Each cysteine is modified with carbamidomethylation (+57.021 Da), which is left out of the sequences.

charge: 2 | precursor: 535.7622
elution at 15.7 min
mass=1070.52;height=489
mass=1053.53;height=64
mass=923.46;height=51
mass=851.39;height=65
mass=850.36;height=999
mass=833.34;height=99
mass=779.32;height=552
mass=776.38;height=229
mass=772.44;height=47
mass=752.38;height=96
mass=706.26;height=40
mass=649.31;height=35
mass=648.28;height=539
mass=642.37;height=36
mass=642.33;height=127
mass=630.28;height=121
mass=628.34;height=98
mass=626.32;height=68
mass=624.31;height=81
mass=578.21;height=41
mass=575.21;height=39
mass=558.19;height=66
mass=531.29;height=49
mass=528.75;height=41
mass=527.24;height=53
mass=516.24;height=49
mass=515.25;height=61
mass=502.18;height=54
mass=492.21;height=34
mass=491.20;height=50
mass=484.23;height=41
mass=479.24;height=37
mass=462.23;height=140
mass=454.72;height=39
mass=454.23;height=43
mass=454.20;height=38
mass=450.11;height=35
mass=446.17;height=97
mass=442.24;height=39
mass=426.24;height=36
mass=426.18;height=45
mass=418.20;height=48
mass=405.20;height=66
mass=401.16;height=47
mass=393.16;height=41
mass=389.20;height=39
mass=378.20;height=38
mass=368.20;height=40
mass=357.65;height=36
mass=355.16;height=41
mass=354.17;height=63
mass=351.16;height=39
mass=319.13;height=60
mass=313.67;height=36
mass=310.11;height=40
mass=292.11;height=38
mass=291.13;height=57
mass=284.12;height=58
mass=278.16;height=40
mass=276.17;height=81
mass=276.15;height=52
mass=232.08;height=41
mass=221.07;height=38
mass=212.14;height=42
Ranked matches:
1) FFKEEQDK	98%
Mods: none
Molecular formula: C49H71N11O16
Monoisotopic mass: 1069.5080 Da
Mass error: +1.7 ppm
Explained intensity: 29%
Bond coverage: 4 of 7
Source protein: Ring hydroxylating dioxygenase, alpha-subunit (CCNA_03222, A0A0H3CB50)
Location: 49-56
Taxon: Caulobacter vibrioides
Neutral mass: 1069.510 Da
Order taken from the database: E4-Q6, D7-K8
What each peak is:
y5: 648.28
y6: 776.38
y7: 923.46
y7^2+: 462.23
b6^2+: 405.20
y5-18: 630.28
b7-17^2+: 454.20
prec-17^2+: 527.24
prec: 1070.52
int(EEQD): 502.18

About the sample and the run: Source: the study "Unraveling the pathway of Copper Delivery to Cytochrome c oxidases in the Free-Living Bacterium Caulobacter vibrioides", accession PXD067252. The sample was obtained from Caulobacter vibrioides NA1000. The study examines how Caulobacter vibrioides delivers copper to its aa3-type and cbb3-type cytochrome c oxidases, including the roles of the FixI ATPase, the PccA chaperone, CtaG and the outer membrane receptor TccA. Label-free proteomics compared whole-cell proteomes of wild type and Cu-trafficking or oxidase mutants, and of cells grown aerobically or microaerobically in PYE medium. Washed cell pellets lysed by pressure disruption with 0.01% SDS; FASP with DTT/iodoacetamide and overnight trypsin digestion; nanoElute C18 25 cm nano-LC coupled to timsTOF Pro, DDA-PASEF, Mascot search. Experimental condition: strain: NA1000; material: whole cells. Enzymatic digestion was performed using trypsin. Spectrometer: timsTOF Pro.